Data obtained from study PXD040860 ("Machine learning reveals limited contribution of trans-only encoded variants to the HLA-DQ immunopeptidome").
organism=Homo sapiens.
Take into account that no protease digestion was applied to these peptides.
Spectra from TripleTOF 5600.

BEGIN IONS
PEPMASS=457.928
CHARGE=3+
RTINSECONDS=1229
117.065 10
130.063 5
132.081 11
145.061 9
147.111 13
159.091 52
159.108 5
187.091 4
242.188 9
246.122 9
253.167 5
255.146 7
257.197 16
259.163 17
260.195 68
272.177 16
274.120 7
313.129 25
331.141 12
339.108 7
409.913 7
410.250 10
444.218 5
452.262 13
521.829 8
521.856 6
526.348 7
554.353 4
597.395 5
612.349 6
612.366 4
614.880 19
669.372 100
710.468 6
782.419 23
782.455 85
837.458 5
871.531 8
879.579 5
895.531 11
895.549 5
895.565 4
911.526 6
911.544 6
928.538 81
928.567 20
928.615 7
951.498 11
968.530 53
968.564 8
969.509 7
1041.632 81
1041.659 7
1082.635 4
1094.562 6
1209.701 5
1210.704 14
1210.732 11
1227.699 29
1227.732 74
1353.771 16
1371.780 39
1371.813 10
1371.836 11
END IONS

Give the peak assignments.
mz,ion
147.111,y1 +K
260.195,y2 +L
871.531,y7
928.567,y8 +G
1041.632,y9 +I
1227.732,y10 +W
409.913,y10+++
145.061,b2 +GS
331.141,b3 +W
444.218,b4 +I
242.188,y2-H2O
911.526,y8-NH3
1209.701,y10-H2O
1210.704,y10-NH3
313.129,b3-H2O
1094.562,b10-H2O
117.065,a2
452.262,prec-NH3+++
1371.780,prec
159.091,imm W
410.250,y10+++ M+1

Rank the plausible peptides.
{"GSWIGLRNLDLK": "secure, 99%"}